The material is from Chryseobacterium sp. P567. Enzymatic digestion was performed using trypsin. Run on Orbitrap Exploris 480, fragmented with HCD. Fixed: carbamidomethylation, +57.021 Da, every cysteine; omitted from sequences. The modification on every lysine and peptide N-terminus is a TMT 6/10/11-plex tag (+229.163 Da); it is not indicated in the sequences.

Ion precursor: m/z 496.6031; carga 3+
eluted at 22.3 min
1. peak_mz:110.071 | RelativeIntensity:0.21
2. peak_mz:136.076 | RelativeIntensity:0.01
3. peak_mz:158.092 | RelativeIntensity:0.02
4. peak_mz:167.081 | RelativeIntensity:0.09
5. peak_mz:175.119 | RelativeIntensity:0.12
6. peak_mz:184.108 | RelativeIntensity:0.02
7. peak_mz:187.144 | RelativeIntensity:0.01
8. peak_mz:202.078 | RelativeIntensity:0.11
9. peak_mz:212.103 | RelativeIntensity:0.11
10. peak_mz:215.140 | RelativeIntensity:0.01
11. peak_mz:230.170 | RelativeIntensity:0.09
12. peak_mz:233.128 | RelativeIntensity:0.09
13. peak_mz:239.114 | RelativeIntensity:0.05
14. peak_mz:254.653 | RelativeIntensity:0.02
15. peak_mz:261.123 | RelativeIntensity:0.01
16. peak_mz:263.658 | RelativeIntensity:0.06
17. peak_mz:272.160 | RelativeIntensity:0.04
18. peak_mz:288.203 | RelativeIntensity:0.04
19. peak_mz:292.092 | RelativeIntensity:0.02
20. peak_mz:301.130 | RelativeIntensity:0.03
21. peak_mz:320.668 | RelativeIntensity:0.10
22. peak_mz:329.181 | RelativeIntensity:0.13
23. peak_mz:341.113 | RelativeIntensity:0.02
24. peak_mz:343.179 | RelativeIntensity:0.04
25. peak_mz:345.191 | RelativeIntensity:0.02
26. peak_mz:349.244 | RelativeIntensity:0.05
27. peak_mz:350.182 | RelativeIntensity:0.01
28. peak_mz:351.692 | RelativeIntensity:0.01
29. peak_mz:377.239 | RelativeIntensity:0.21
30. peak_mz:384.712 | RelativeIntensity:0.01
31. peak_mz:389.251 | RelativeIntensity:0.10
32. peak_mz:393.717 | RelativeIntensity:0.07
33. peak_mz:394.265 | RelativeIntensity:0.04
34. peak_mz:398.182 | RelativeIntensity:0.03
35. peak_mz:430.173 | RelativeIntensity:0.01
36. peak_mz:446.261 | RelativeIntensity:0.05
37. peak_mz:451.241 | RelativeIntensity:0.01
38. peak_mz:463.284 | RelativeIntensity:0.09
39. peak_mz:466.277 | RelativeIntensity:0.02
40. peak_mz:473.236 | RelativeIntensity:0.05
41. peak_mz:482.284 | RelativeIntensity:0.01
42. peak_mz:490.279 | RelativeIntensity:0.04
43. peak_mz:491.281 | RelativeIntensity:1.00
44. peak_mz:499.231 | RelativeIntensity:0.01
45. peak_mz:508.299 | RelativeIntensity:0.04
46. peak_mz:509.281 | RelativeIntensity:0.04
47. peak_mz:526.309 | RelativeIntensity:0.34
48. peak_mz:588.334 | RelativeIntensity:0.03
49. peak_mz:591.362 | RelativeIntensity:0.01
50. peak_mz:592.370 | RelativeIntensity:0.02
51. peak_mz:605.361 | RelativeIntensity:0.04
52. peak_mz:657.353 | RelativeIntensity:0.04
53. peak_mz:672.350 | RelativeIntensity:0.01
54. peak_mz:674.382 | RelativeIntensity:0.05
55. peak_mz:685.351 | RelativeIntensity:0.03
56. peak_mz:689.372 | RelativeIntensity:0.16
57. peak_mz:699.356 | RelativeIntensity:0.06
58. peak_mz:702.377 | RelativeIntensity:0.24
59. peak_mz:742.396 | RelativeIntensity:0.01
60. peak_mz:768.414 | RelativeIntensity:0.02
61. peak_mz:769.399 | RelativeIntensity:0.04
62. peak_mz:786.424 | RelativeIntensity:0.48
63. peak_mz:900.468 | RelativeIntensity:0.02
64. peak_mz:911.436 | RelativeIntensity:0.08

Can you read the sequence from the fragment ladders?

At charge 3+, a precursor m/z of 496.6031 gives a neutral mass of 1486.787 Da.

y ladder as read from the C-terminus, with water plus a proton (19.018) as the base:
y1 175.119: +156.101 = R
y2 288.203: +113.084 = L/I
y3 389.251: +101.048 = T
y4 526.309: +137.058 = H
y5 689.372: +163.063 = Y
y6 786.424: +97.052 = P
y7 900.468: +114.044 = N
Last y ion to whole peptide (MH+): 587.33 = a stretch of undetermined residues

Reading the b ions from the N-terminus, with a proton (1.007) as the start:
b1 377.239: +376.232 = F with the terminal +229.16
b2 491.281: +114.042 = N
b3 588.334: +97.053 = P
b4 702.377: +114.043 = N

The matched peptide reads FNPNPYHTLR and has a calculated mass of 1486.788 Da. The mass differences alone cannot distinguish L from I.

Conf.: firm
Fragment ions: 110.071 is imm. H; 136.076 is imm. Y; 158.092 is y1-NH3; 175.119 is y1; 184.108 is NP-CO internal; 187.144 is TL-CO internal; 212.103 is NP internal; 215.140 is TL internal; 230.170 is whole tag; 233.128 is PY-CO internal; 239.114 is HT internal; 254.653 is y4-H2O^2; 261.123 is PY internal; 263.658 is y4^2; 288.203 is y2; 301.130 is YH internal; 345.191 is y5^2; 349.244 is a1; 377.239 is b1; 384.712 is y6-H2O^2; 389.251 is y3; 393.717 is y6^2; 398.182 is PYH internal; 463.284 is a2; 491.281 is b2; 499.231 is PYHT internal; 508.299 is y4-H2O; 509.281 is y4-NH3; 526.309 is y4; 588.334 is b3; 672.350 is y5-NH3; 674.382 is a4; 685.351 is b4-NH3; 689.372 is y5; 702.377 is b4; 768.414 is y6-H2O; 769.399 is y6-NH3; 786.424 is y6; 900.468 is y7